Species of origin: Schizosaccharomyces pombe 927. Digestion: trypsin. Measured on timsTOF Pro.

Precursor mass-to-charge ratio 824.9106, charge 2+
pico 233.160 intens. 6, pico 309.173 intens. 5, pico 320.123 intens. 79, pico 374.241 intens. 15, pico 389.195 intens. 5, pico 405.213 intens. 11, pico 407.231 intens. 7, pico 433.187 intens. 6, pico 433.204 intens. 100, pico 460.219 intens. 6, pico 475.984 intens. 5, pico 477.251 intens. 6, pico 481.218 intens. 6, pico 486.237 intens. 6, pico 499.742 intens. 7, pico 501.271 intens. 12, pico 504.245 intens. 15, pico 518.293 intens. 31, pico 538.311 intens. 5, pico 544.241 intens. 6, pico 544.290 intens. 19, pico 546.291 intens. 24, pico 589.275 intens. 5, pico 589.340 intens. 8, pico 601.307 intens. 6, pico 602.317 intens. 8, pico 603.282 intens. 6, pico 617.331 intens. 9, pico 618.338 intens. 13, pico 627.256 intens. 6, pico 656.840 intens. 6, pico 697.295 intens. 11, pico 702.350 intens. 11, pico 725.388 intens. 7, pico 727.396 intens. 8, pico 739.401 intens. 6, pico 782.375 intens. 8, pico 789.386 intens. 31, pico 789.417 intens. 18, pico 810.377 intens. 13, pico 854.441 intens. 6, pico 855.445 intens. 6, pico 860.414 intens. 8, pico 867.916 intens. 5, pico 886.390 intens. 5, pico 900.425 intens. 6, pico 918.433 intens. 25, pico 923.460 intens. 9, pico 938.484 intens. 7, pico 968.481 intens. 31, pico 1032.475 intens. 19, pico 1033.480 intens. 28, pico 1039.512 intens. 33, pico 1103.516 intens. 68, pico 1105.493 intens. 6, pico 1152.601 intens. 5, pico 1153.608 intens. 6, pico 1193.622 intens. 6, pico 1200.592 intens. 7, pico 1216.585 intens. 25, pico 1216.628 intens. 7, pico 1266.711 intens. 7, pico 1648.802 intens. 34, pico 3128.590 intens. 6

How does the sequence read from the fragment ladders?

The precursor's neutral mass is 1647.807 Da, given m/z 824.9106 and charge 2+.

Here is the y series, read from the C-terminus and starting from water plus a proton (19.018):
y ion 407.231: +388.213 = a gap, left open
y ion 544.290: +137.059 = H
y ion 601.307: +57.017 = G
y ion 702.350: +101.043 = T
y ion 789.386: +87.036 = S
y ion 918.433: +129.047 = E
y ion 1032.475: +114.042 = N
y ion 1103.516: +71.041 = A
y ion 1216.585: +113.069 = L/I
MH+ - last y ion: 432.23 = a gap, left open

b series, reading in from the N-terminus, initial value a proton (1.007):
b ion 320.123: +319.116 = a gap, left open
b ion 433.204: +113.081 = L/I
b ion 546.291: +113.087 = L/I
b ion 617.331: +71.040 = A
b ion 860.414: +243.083 = a gap that may be D + Q, or E + N, or G + W (this step gives no order)

That gives [319.116 Da]LLANESTGH[388.213 Da]; these steps do not settle the rest. Read L as L or I.

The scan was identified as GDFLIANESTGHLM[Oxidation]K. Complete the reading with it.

GDF weighs 319.117, for the gap of 319.116.
LM[Oxidation]K weighs 388.214, for the gap of 388.213.
The whole peptide comes to 1647.793 Da, against 1647.807 measured.

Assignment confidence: high
Peak annotations: b3 = 320.123, int FLI = 374.241, a4 = 405.213, y3 = 407.231, b4 = 433.204, a5 = 518.293, y4 = 544.290, b5 = 546.291, y5 = 601.307, b6 = 617.331, y12-NH3++ = 656.840, y6 = 702.350, y7-CH4SO = 725.388, y7 = 789.386, b8 = 860.414, y8-H2O = 900.425, y8 = 918.433, y9-CH4SO = 968.481, y9 = 1032.475, y10-CH4SO = 1039.512, y10 = 1103.516, y11-CH4SO = 1152.601, y11-CH4SO M+1 = 1153.608, y11 = 1216.585, prec = 1648.802